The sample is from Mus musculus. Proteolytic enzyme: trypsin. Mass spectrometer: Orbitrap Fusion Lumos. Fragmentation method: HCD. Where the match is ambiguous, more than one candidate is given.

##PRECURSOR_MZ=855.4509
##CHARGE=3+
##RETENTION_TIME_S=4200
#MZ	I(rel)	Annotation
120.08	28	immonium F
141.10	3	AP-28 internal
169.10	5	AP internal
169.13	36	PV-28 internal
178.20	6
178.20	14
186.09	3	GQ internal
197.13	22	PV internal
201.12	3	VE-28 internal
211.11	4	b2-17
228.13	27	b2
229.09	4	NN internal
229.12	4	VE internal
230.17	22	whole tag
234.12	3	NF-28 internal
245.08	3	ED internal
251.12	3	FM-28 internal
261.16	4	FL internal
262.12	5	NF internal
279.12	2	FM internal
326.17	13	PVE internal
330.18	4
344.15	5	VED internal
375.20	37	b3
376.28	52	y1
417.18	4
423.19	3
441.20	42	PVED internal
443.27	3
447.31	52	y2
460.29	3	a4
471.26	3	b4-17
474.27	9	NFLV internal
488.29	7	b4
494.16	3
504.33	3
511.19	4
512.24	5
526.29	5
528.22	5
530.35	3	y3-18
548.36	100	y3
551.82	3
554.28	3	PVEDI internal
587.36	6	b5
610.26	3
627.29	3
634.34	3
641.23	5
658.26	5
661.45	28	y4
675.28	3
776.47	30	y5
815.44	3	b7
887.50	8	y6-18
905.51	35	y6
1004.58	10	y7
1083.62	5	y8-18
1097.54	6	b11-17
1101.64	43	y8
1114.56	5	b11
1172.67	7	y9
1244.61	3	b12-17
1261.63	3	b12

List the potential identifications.
INFLVNNGGGQFMAPVEDITAK(+229.16)
Reliability: 0.99

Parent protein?
Peroxisomal trans-2-enoyl-CoA reductase (Pecr, Q99MZ7), residues 101 to 122.